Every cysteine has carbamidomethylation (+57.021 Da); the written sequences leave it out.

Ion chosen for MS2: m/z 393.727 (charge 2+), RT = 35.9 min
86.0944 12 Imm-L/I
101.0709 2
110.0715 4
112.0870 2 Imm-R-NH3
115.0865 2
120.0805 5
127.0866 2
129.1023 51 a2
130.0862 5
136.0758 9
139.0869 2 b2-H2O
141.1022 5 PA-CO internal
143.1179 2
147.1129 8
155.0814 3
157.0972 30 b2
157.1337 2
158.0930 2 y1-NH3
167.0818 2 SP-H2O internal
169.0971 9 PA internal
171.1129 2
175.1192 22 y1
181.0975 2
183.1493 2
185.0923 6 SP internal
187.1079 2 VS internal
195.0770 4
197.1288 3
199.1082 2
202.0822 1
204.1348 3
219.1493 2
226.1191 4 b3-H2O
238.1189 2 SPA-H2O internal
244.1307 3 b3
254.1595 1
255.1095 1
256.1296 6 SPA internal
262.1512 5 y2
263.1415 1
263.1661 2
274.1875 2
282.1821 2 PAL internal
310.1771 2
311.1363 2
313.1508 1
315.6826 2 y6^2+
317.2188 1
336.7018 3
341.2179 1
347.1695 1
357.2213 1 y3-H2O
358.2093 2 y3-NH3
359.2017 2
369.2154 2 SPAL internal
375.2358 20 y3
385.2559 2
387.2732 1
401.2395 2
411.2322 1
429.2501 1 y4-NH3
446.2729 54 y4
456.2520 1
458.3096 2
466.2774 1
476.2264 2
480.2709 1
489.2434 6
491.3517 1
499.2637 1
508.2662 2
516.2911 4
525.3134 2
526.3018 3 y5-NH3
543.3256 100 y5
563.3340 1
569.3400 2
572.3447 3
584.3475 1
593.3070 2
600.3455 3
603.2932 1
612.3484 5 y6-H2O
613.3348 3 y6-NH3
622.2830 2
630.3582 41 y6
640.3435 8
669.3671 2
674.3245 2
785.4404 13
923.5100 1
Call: GVSPALSR (very strong)
Modified residues: none; Calculated mass: 785.4396 Da; Bond coverage: 6 of 7; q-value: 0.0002; Neutral mass: 785.439 Da; Residues whose order the peaks leave open: G1-V2

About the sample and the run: Sample details: organism: Cuerna striata; material: spermatostyles (pooled from several males); extract: SDS-PAGE gel slice, in-gel tryptic digest; fraction: gel slice 2. The protein sample was treated with trypsin for digestion. Instrument of acquisition: Orbitrap Fusion Lumos.